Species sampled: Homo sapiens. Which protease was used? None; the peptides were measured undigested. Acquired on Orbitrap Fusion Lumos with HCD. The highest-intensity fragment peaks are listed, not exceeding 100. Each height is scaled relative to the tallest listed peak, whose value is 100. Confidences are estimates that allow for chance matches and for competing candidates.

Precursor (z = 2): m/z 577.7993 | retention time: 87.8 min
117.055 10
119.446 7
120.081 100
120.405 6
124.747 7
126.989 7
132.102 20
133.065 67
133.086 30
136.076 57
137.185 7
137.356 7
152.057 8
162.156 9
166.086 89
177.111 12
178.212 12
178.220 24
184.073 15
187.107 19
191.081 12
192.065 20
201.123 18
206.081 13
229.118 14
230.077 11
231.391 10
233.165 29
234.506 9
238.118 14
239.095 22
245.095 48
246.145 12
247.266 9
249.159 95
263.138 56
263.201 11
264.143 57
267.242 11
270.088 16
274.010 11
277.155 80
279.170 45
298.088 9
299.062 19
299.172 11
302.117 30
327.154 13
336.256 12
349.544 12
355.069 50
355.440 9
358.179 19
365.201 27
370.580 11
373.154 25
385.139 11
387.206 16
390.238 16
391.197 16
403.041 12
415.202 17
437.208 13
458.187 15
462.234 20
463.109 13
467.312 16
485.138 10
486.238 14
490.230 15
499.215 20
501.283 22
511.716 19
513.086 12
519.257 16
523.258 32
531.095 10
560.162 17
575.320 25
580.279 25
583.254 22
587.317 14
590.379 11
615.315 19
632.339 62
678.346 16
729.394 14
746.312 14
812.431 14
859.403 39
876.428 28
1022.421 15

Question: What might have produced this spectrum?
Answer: IYLNAGPM[Oxidation]LF
Probability correct: 99%

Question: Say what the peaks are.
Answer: 120.081 imm(F); 136.076 imm(Y); 166.086 y1; 249.159 a2; 277.155 b2; 279.170 y2; 299.172 internal-LNA; 302.117 internal-GPM[Oxidation]; 358.179 internal-PM[Oxidation]L; 373.154 internal-AGPM[Oxidation]; 390.238 b3; 391.197 internal-YLN; 415.202 internal-GPM[Oxidation]L; 462.234 internal-YLNA; 523.258 y4; 575.320 b5; 580.279 y5; 587.317 y6-CH4SO; 615.315 b6-NH3; 632.339 b6; 729.394 b7; 812.431 b8-CH4SO; 859.403 b8-NH3; 876.428 b8